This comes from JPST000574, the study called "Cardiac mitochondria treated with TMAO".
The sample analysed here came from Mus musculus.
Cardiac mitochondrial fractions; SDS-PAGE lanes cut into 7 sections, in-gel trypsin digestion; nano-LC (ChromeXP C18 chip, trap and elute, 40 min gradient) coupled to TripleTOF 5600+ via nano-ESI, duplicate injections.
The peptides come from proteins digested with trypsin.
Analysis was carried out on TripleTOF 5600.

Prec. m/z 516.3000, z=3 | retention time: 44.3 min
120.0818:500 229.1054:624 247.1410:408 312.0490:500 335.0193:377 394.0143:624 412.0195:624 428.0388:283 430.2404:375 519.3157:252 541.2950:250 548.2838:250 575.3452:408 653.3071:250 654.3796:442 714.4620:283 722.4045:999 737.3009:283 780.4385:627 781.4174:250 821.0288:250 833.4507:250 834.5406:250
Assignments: 780.4385 = y8 | 120.0818 = imm F | 654.3796 = b6 | 519.3157 = y5
Top hit: ALLLNELGGFTLTGK
Chance of being right: 0.60
Next best: nothing close
Measured neutral mass: 1545.878 Da